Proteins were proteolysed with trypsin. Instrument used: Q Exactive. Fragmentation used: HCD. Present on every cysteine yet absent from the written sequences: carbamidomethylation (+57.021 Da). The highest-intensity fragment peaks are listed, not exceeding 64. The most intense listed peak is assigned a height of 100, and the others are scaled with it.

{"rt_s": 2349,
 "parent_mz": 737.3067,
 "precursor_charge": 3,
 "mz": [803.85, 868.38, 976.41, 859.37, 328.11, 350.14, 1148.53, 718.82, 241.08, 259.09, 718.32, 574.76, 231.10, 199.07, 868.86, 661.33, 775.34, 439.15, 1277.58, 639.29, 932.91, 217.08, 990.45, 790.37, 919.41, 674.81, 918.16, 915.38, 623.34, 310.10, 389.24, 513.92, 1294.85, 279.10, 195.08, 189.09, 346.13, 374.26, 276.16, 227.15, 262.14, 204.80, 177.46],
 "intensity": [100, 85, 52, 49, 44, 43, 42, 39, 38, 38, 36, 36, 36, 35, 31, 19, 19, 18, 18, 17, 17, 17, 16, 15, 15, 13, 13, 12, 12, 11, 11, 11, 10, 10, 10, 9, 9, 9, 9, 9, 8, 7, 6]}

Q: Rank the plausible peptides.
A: EESEEGNSAESAAEERDQDK (high, 99%)

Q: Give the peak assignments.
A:
| m/z | ion |
|---|---|
| 189.09 | int(ES-CO) |
| 199.07 | int(ES-H2O) |
| 217.08 | int(ES) |
| 231.10 | a2 |
| 241.08 | b2-H2O |
| 259.09 | b2 |
| 262.14 | y2 |
| 328.11 | b3-H2O |
| 346.13 | b3 |
| 574.76 | y10²⁺ |
| 639.29 | y11²⁺ |
| 661.33 | y5 |
| 674.81 | y12²⁺ |
| 718.32 | y13²⁺ |
| 718.82 | y13²⁺ iso1 |
| 775.34 | y14²⁺ |
| 790.37 | y6 |
| 803.85 | y15²⁺ |
| 859.37 | y16-H2O²⁺ |
| 868.38 | y16²⁺ |
| 919.41 | y7 |
| 932.91 | y17²⁺ |
| 976.41 | y18²⁺ |
| 990.45 | y8 |
| 1148.53 | y10 |
| 1277.58 | y11 |